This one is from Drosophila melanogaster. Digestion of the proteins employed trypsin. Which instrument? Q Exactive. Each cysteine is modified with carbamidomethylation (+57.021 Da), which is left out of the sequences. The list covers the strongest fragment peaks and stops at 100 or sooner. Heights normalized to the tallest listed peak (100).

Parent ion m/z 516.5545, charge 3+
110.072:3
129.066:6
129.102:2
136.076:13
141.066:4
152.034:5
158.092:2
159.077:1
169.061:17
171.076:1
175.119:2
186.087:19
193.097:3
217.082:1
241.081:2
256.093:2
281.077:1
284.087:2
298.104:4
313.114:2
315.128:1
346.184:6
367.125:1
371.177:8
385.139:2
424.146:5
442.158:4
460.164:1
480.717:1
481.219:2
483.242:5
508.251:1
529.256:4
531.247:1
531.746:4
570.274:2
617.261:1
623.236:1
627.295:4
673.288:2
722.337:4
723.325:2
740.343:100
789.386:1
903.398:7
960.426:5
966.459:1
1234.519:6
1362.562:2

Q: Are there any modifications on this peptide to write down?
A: Yes, list oxidation on P9.

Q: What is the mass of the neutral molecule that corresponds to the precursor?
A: From (m/z − 1.00728) × 3 we get 1546.642 Da.

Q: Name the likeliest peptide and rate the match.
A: GQEGDTGYP(+15.99)GSHGNR 90%

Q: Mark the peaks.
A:
110.072 immonium H
136.076 immonium Y
141.066 TG-H2O internal
158.092 a2
159.077 TG internal
169.061 b2-NH3
171.076 P(+15.99)G internal
175.119 y1
186.087 b2
217.082 DT internal
298.104 b3-NH3
315.128 b3
346.184 y3
480.717 y9++
483.242 y4
531.247 y10++
570.274 y5
617.261 y12++
627.295 y6
722.337 y7-H2O
723.325 y7-NH3
740.343 y7
903.398 y8
960.426 y9
1362.562 y13